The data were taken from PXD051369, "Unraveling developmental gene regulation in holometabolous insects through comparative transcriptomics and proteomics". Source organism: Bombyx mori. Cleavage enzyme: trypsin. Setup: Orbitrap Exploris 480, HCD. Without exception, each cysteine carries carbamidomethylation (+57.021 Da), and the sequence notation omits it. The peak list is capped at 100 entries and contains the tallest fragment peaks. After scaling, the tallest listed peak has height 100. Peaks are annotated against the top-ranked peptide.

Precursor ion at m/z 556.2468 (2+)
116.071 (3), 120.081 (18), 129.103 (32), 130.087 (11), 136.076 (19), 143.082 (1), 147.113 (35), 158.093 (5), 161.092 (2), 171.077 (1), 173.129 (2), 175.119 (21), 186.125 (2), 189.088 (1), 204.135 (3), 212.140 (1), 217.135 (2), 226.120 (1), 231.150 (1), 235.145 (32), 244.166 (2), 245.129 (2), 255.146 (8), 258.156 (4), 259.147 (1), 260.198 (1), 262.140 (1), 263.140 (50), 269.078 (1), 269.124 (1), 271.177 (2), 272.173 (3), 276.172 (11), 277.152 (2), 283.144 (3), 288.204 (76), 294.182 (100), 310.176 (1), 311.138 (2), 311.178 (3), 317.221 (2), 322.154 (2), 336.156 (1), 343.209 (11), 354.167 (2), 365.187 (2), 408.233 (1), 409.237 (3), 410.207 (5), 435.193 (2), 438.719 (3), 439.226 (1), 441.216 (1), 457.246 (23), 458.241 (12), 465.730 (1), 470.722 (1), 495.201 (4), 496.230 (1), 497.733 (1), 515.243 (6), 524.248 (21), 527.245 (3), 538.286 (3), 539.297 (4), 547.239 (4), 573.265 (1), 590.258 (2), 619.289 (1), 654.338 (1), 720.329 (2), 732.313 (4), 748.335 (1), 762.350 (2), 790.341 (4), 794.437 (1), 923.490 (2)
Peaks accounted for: no ion series assigned
Best match: unassigned